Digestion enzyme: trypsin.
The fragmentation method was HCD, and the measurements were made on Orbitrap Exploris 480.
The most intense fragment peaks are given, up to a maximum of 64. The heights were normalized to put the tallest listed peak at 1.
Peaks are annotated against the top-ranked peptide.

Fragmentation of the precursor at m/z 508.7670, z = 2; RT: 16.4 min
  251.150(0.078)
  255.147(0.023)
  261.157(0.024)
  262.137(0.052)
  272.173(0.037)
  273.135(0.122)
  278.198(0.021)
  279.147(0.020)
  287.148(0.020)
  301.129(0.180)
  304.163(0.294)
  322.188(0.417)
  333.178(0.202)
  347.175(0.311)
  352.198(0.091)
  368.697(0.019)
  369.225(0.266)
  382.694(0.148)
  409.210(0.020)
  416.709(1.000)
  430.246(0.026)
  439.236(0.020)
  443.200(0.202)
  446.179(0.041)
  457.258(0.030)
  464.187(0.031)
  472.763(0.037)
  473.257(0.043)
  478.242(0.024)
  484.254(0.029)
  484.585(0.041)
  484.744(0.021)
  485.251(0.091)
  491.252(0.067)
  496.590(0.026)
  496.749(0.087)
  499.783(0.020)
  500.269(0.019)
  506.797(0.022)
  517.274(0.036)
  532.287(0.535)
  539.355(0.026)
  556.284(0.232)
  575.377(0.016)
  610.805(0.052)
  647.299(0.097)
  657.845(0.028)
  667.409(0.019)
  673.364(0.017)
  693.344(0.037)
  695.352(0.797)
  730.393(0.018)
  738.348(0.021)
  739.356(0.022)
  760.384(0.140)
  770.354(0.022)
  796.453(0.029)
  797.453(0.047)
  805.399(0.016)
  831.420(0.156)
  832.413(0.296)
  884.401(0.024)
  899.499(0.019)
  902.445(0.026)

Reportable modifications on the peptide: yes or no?
Modifications to report: none.

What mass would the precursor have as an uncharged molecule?
1015.519 Da; that is (m/z − 1.00728) times 2.

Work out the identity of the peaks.
272.17 = y2, 369.23 = y3, 532.29 = y4, 695.35 = y5, 832.41 = y6, 416.71 = y6(2+), 322.19 = b3, 485.25 = b4, 255.15 = y2-NH3, 352.20 = y3-NH3, 457.26 = a4, 251.15 = internal IH, 273.14 = internal HY-CO, 301.13 = internal HY

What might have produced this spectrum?
AIHYYPPR
Confidence in the match: 99%

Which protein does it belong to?
Myo-inositol-1-phosphate synthase (MXAN_0452, Q1DF51), residues 322 to 329.

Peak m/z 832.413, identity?
It is y6 at m/z 832.413: the last 6 residues (HYYPPR), charge 1+.